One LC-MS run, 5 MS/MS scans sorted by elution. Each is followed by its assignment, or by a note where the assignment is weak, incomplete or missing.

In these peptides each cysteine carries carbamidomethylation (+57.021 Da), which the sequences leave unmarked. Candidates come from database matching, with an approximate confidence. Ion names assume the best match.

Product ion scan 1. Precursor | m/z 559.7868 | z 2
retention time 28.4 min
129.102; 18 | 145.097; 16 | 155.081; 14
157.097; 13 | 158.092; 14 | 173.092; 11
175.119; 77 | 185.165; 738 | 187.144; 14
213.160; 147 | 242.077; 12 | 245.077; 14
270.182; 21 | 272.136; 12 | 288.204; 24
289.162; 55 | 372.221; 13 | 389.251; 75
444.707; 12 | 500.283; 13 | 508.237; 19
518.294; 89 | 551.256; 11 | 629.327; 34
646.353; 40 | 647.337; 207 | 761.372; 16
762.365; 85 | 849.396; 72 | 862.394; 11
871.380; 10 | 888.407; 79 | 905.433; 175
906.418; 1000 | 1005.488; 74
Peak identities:
906.418	y8
185.165	a2
647.337	y5
213.160	b2
518.294	y4
762.365	y6
888.407	y8-H2O
175.119	y1
389.251	y3
1005.488	y9
849.396	y7
629.327	y5-H2O
288.204	y2
270.182	b3
129.102	internal VG-CO
245.077	internal DQ(deam)
158.092	y1-NH3
157.097	internal VG
500.283	y4-H2O
372.221	y3-NH3
444.707	y8-H2O²⁺
Sequence: LVGSDQ(deam)ETLR
Confidence: confident
Other candidates: none
Mods: deamidation on Q6; Elemental formula: C46H79N13O19; Theoretical neutral mass: 1117.5615 Da; Cleavages seen: 9 of 9; Observed mass: 1117.559 Da

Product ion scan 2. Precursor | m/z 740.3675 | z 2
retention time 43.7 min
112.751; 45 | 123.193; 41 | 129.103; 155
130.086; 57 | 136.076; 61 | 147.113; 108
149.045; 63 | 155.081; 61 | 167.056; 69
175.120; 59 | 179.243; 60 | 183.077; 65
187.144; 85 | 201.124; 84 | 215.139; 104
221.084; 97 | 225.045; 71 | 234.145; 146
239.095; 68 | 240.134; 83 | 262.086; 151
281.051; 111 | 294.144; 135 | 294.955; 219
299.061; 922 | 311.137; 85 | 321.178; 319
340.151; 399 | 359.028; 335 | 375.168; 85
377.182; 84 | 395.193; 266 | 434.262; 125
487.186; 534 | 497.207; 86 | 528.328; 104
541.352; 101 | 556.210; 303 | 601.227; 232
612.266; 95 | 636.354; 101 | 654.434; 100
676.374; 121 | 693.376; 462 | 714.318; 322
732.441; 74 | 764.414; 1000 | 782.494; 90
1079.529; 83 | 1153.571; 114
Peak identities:
764.414	y8
693.376	y7
340.151	b3-H2O
321.178	y3
129.103	y1-H2O
234.145	y2
434.262	y4
147.113	y1
636.354	y6
130.086	y1-NH3
Sequence: Q(deam)DLMNIAGTTLSSK
Confidence: leaning
Other candidates: QDLMN(deam)IAGTTLSSK, doubtful
The doubt is over which residue is modified.
Observed mass: 1478.720 Da

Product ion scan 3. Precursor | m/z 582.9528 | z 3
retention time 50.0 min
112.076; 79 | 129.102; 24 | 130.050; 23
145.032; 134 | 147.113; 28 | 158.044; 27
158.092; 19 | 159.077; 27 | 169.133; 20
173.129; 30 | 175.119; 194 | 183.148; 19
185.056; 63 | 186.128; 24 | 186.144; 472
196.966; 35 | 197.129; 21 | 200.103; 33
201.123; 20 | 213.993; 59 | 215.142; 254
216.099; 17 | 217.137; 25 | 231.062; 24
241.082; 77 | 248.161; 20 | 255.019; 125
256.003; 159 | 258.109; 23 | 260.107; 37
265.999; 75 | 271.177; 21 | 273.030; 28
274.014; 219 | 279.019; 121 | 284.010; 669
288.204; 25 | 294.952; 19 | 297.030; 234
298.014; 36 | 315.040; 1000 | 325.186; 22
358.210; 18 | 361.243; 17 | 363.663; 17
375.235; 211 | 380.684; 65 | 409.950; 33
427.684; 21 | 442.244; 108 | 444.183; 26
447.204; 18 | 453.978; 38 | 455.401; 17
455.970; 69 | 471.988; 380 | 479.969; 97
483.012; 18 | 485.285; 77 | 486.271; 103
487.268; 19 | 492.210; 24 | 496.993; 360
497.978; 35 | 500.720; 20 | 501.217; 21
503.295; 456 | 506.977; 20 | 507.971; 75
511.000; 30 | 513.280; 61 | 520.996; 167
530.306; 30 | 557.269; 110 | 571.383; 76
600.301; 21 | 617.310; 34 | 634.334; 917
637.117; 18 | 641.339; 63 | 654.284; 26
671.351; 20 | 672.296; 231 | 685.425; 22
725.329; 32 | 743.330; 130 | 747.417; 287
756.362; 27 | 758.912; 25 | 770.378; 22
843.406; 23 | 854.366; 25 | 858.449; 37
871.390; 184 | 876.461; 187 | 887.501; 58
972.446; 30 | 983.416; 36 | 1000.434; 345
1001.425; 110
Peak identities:
634.334	y5
503.295	y4
1000.434	b9
747.417	y6
672.296	b6
375.235	y3
175.119	y1
876.461	y7
871.390	b8
743.330	b7
557.269	b5
442.244	internal DGRI
486.271	y4-NH3
485.285	y4-H2O
858.449	y7-H2O
983.416	b9-NH3
617.310	y5-NH3
725.329	b7-H2O
654.284	b6-H2O
444.183	b4
288.204	y2
854.366	b8-NH3
231.062	b2
492.210	b9-NH3²⁺
427.684	b8-NH3²⁺
271.177	y2-NH3
501.217	b9²⁺ M+1
500.720	b9²⁺
158.092	y1-NH3
358.210	y3-NH3
Sequence: N(deam)DGRIDAQEIMQSLR
Confidence: confident
Other candidates: none
Mods: deamidation on N1; Elemental formula: C70H119N23O27S; Theoretical neutral mass: 1745.8366 Da; Cleavages seen: 12 of 14; Observed mass: 1745.837 Da

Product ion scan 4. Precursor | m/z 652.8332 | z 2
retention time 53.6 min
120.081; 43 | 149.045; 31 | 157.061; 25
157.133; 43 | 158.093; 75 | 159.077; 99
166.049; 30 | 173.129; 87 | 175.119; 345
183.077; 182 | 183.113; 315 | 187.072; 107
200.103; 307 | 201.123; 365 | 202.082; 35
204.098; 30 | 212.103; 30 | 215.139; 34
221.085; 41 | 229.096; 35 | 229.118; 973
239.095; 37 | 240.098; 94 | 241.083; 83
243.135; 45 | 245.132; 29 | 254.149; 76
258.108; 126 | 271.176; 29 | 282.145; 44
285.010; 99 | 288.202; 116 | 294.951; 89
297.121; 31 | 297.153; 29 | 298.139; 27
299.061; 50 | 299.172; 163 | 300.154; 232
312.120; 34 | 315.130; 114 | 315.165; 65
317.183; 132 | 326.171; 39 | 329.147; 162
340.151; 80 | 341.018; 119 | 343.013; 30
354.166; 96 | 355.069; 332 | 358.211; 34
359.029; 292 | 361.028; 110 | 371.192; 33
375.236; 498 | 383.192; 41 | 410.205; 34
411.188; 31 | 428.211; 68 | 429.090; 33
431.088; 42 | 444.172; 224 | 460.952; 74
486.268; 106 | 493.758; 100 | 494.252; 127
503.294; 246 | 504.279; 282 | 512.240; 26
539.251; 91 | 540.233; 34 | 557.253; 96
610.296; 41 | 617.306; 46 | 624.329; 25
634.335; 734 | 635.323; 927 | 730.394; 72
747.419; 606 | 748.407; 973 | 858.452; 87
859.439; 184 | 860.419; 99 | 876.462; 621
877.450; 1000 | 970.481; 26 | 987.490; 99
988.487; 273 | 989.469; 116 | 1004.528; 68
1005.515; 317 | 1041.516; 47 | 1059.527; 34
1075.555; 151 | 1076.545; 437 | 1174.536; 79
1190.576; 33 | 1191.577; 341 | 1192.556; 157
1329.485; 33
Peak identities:
877.450	y7
229.118	b2
748.407	y6
635.323	y5
375.236	y3
1076.545	y9
201.123	a2
175.119	y1
1191.577	y10
1005.515	y8
200.103	internal AQ
504.279	y4
988.487	y8-NH3
300.154	b3
444.172	internal DAQE
859.439	y7-H2O
329.147	internal AQE
494.252	y8-H2O²⁺
258.108	internal QE
288.202	y2
315.130	internal DAQ
187.072	internal DA
486.268	y4-H2O
987.490	y8-H2O
159.077	internal DA-CO
860.419	y7-NH3
557.253	b5
240.098	internal QE-H2O
539.251	b5-H2O
1174.536	y10-NH3
158.093	y1-NH3
730.394	y6-H2O
428.211	b4
617.306	y5-H2O
243.135	internal EI
282.145	b3-H2O
358.211	y3-NH3
1059.527	y9-NH3
410.205	b4-H2O
540.233	b5-NH3
215.139	internal EI-CO
371.192	internal QEI
411.188	b4-NH3
245.132	internal IM
271.176	y2-NH3
Sequence: IDAQEIMQ(deam)SLR
Confidence: fairly confident
Other candidates: none
Mods: deamidation on Q8; Elemental formula: C54H93N15O20S; Theoretical neutral mass: 1303.6442 Da; Cleavages seen: 10 of 10; Observed mass: 1303.652 Da

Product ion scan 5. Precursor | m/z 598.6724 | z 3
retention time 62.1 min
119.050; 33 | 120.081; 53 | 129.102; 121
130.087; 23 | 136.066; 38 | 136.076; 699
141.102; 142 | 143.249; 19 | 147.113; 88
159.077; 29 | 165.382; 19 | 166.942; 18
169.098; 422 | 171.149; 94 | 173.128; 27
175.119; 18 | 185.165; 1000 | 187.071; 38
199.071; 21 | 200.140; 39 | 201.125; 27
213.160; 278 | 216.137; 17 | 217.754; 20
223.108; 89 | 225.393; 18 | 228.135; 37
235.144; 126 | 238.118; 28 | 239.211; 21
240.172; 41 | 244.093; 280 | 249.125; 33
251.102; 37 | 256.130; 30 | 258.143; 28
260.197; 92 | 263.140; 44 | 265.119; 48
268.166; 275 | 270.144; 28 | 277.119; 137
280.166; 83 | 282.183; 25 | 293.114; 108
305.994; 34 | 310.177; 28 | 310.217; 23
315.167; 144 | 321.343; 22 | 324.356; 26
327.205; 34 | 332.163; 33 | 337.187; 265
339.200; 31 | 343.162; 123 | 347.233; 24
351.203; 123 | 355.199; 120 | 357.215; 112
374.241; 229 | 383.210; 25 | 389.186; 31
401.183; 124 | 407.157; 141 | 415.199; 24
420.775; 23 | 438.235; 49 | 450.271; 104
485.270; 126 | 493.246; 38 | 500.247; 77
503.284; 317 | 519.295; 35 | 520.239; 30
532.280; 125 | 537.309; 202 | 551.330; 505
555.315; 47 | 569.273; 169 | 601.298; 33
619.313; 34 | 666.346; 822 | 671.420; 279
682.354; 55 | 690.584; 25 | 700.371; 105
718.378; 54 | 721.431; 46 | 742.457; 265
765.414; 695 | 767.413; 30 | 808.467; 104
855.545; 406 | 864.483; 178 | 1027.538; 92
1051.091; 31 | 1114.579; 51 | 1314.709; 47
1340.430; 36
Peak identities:
185.165	a2
666.346	y5
136.076	Y immonium
765.414	y6
169.098	internal PA
503.284	y4
244.093	internal EN
213.160	b2
268.166	internal PAV
374.241	y3
864.483	y7
141.102	internal PA-CO
407.157	internal YEN
235.144	internal YV-CO
485.270	y4-H2O
129.102	y1-H2O
355.199	internal PAVS
357.215	y3-NH3
293.114	internal YE
1027.538	y8
260.197	y2
223.108	internal SY-CO
147.113	y1
1114.579	y9
265.119	internal YE-CO
555.315	internal PAVSIS
263.140	internal YV
200.140	internal NL-CO
228.135	internal NL
251.102	internal SY
520.239	internal YENL
258.143	internal AVS
173.128	internal SI-CO
201.125	internal SI
383.210	y6²⁺
282.183	internal IPA
130.087	y1-NH3
310.217	b3
Sequence: VIPAVSISYVVYENLK
Confidence: confident
Other candidates: none
Mods: none; Elemental formula: C85H136N18O24; Theoretical neutral mass: 1792.9975 Da; Cleavages seen: 11 of 15; Observed mass: 1792.995 Da

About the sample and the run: The specimen is from Homo sapiens. The peptides result from digestion with trypsin. These are HCD spectra.